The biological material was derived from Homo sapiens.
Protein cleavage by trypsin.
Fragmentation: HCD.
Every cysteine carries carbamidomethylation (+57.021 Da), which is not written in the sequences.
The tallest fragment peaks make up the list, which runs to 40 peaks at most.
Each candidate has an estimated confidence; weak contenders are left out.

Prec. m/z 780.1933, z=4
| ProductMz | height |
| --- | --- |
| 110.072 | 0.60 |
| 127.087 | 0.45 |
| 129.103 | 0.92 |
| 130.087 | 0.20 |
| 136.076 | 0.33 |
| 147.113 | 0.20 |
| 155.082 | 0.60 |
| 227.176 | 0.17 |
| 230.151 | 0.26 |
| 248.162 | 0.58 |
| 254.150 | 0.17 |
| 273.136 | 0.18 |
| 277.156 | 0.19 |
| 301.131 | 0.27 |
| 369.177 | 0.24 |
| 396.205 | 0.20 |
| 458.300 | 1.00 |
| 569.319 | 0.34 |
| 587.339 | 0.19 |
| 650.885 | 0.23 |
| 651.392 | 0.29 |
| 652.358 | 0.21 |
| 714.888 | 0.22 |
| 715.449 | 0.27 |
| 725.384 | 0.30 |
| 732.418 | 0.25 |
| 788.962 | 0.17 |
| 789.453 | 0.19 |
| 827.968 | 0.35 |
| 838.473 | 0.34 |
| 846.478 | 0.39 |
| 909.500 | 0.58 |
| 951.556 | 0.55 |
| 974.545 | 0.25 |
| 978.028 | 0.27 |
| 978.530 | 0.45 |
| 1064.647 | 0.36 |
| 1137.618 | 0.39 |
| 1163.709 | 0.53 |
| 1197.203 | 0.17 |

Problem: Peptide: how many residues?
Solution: It contains 26 residues.

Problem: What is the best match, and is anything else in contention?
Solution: GPVDEKVIILVHYLLYKYQMKEPITK (confidence 99%)

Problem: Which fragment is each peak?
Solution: 110.07 = imm(H); 127.09 = a_2; 129.10 = y_1-H2O; 130.09 = y_1-NH3; 136.08 = imm(Y); 147.11 = y_1; 155.08 = b_2; 227.18 = internal-II; 230.15 = y_2-H2O; 248.16 = y_2; 254.15 = b_3; 273.14 = internal-HY-CO; 277.16 = internal-YL; 301.13 = internal-HY; 369.18 = b_4; 458.30 = y_4; 587.34 = y_5; 650.89 = b_12²⁺; 651.39 = b_12²⁺ 13C; 652.36 = y_15³⁺; 714.89 = y_11²⁺; 715.45 = y_6; 725.38 = b_7; 732.42 = b_13²⁺; 788.96 = b_14²⁺; 827.97 = y_13²⁺; 838.47 = b_8; 846.48 = y_7; 909.50 = y_14²⁺; 951.56 = b_9; 974.55 = y_8; 978.03 = y_15²⁺; 978.53 = y_15²⁺ 13C; 1064.65 = b_10; 1137.62 = y_9; 1163.71 = b_11; 1197.20 = y_19²⁺